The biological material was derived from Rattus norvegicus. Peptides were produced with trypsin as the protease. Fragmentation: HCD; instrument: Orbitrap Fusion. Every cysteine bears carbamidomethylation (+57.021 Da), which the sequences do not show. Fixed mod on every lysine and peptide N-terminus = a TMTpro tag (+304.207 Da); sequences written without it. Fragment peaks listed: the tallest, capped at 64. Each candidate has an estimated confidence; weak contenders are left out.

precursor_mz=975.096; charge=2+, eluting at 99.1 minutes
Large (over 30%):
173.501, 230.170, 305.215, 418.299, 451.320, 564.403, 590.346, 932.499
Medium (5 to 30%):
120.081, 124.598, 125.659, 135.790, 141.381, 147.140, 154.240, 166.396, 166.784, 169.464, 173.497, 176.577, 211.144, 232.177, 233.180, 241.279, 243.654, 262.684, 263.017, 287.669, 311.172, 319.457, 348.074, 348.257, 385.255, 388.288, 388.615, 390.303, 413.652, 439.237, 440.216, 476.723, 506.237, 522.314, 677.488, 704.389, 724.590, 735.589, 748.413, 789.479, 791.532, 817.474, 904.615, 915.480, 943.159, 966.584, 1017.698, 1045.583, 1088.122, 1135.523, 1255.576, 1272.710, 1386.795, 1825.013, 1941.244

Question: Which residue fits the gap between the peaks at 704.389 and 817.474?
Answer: The peaks are 113.085 apart, matching leucine or isoleucine (L/I) with residue mass 113.084.

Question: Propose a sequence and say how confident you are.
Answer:
#1 IGDNLDILNLLK - 0.99

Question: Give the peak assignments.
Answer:
m/z 451.320: y1 +K
m/z 564.403: y2 +L
m/z 677.488: y3 +L
m/z 791.532: y4 +N
m/z 904.615: y5 +L
m/z 1017.698: y6 +I
m/z 418.299: b1 +I
m/z 590.346: b3 +GD
m/z 704.389: b4 +N
m/z 817.474: b5 +L
m/z 932.499: b6 +D
m/z 1045.583: b7 +I
m/z 1272.710: b9 +LN
m/z 915.480: b6-NH3
m/z 390.303: a1
m/z 789.479: a5
m/z 966.584: parent-NH3++
m/z 305.215: intact tag